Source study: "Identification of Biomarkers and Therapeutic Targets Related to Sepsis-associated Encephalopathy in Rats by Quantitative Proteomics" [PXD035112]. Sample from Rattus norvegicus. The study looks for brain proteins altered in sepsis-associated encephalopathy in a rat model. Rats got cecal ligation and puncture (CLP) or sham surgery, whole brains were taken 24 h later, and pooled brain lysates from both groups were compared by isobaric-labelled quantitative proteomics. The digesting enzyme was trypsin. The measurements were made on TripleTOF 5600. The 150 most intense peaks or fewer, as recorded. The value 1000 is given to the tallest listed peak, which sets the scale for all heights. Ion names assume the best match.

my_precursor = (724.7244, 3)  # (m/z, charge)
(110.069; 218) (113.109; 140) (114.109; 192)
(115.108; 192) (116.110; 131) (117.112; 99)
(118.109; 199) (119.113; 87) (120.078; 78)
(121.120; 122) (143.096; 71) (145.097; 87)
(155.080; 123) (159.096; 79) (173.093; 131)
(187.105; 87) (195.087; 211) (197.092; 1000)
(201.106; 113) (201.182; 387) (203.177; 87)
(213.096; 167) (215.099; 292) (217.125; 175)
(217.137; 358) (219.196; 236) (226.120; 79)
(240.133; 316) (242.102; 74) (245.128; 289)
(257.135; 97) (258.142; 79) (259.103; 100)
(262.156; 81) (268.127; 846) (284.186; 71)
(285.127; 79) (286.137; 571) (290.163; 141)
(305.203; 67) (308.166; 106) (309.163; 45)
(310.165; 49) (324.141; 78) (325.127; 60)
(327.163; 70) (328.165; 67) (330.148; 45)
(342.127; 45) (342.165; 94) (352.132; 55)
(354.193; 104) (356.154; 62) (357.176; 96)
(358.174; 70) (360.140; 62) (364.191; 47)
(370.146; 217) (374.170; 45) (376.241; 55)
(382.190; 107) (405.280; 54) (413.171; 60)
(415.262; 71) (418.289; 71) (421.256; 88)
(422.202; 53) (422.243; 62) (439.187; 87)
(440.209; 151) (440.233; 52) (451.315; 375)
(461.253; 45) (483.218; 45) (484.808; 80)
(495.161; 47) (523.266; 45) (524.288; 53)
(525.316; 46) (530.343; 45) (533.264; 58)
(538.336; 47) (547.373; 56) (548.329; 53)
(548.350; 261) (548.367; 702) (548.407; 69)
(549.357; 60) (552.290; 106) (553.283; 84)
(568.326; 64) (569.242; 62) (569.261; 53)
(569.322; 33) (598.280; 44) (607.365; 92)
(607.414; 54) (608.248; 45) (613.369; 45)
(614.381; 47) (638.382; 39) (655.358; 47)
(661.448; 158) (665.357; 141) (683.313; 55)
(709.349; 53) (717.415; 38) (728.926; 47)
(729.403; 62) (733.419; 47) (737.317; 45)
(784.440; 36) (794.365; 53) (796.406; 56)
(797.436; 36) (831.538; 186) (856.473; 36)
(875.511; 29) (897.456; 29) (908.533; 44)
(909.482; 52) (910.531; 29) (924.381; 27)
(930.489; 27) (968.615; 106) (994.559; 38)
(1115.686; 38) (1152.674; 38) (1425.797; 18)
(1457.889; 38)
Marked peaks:
m/z 451.315: y1+
m/z 548.367: y2+
m/z 661.448: y3+
m/z 968.615: y6+
m/z 484.808: y6++
m/z 1115.686: y7+
m/z 728.926: y10++
m/z 215.099: b2+
m/z 286.137: b3+
m/z 357.176: b4+
m/z 784.440: y11-H2O++
m/z 197.092: b2-H2O+
m/z 268.127: b3-H2O+
m/z 440.209: b5-H2O+
m/z 569.242: b6-H2O+
m/z 187.105: a2+
m/z 258.142: a3+
m/z 356.154: internal EPF-H2O
m/z 374.170: internal EPF
m/z 552.290: internal PFHGL
m/z 110.069: imm(H)
m/z 113.109: reporter ion
m/z 114.109: reporter ion
m/z 115.108: reporter ion
m/z 116.110: reporter ion
m/z 117.112: reporter ion
m/z 118.109: reporter ion
m/z 119.113: reporter ion
m/z 121.120: reporter ion
Possible identities:
#1 (+42.01)-ATAATEEPFPFHGLLPK(+304.21) (confident, 99%)
Modifications: acetylation on the N-terminus and an iTRAQ 8-plex tag on K17
Bond coverage: 9 of 16
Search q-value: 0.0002
Protein match: Tripeptidyl-peptidase 2 (Tpp2, Q64560)
Location: 2-18
Measured neutral mass: 2171.151 Da